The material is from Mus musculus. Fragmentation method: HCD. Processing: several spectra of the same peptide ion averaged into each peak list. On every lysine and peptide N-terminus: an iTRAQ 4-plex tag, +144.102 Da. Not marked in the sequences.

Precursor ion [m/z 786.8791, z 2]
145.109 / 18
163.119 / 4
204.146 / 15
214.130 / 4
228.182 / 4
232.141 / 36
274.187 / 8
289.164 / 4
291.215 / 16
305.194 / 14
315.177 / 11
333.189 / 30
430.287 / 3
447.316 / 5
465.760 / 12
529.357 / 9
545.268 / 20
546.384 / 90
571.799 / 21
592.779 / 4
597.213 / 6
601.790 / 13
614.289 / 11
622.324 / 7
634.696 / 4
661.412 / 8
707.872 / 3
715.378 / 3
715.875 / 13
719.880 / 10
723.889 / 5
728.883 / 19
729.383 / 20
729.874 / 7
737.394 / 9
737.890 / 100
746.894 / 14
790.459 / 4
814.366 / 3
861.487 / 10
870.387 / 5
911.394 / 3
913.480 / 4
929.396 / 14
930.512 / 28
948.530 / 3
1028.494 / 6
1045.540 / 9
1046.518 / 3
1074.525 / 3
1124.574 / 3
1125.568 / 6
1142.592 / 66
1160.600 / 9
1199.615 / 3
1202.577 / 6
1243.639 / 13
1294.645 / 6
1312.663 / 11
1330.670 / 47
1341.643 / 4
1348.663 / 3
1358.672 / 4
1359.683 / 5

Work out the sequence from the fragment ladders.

The precursor appears at m/z 786.8791 with charge 2+; its neutral mass is 1571.744 Da.

The y ions, taken from the C-terminus, build up from water plus a proton (19.018):
y1 291.215: +272.197 = K(+144.10)
y2 447.316: +156.101 = R
y3 546.384: +99.068 = V
y4 661.412: +115.028 = D
y5 790.459: +129.047 = E
y6 861.487: +71.028 = A
y7 1028.494: +167.007 = S(+79.97)
From the last y ion to the intact peptide (MH+): 544.26 = residues not identified by this step

With a proton (1.007) as the starting point, the b ladder from the N-terminus reads:
b1 232.141: +231.134 = S with the terminal +144.10
b2 333.189: +101.048 = T
b4 545.268: +212.079 = possibly D + P (order not shown)

Result: ST(212.079 Da)S(+79.97)AEDVRK, incomplete where a mass is shown.

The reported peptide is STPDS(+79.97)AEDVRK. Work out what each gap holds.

- PD: calculated 212.080, observed 212.079
Whole peptide: calculated 1571.744 Da, measured 1571.744.

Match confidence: confident
Peak annotations: 737.890 [parent-H3PO4²⁺], 546.384 [y3], 1142.592 [y9-H3PO4], 232.141 [b1], 333.189 [b2], 930.512 [y7-H3PO4], 571.799 [y9-H3PO4²⁺], 545.268 [b4], 145.109 [cleaved tag], 291.215 [y1], 204.146 [a1], 929.396 [b8-H3PO4], 305.194 [a2], 1243.639 [y10-H3PO4], 465.760 [y7-H3PO4²⁺], 315.177 [b2-H2O], 614.289 [b5-H3PO4], 861.487 [y6], 1045.540 [y8-H3PO4], 529.357 [y3-NH3], 661.412 [y4], 274.187 [y1-NH3], 622.324 [y10-H3PO4²⁺], 1028.494 [y7], 447.316 [y2], 592.779 [b10-H3PO4²⁺], 790.459 [y5], 814.366 [b7-H3PO4], 430.287 [y2-NH3]